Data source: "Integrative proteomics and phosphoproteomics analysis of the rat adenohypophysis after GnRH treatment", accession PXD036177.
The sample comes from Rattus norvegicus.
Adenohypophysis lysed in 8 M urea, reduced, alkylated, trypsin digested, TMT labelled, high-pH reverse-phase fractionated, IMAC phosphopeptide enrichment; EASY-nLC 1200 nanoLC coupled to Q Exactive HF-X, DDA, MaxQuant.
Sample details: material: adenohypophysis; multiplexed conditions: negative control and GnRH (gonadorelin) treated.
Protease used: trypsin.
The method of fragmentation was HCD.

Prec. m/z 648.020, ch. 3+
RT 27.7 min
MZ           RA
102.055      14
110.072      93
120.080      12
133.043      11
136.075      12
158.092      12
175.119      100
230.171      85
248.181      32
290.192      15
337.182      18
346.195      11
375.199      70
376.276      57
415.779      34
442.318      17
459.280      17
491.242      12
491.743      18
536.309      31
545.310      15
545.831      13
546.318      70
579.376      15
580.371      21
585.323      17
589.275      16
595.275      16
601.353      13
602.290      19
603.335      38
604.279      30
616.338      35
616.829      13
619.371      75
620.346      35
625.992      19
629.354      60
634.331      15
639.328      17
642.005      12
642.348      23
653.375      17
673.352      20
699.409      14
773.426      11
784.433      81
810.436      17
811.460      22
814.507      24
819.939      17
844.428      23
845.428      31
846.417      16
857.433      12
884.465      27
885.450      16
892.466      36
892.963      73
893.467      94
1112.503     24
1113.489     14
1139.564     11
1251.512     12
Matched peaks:
175.119 y1
375.199 y3
1112.503 y9
415.779 b4 2+
545.831 b6 2+
653.375 b8 2+
784.433 b10 2+
819.939 b11 2+
884.465 b12 2+
158.092 y1-NH3
642.005 parent-H2O 3+
642.348 parent-NH3 3+
102.055 imm. E
120.080 imm. F
136.075 imm. Y
230.171 cleaved tag
Peptide: [TMT6plex]-GSVK[TMT6plex]PYTNFDAER
Est. probability: 95%
Other possibilities: none found
Elemental formula: C81[13C]8H138N20[15N]2O26
Monoisotopic mass: 1941.0362 Da
Bond coverage: 6 of 12
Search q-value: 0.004
From protein: Annexin A2 (Anxa2, Q07936)
Residues: 25-37
Precursor neutral mass: 1941.038 Da
Specificity: one end was not made by the enzyme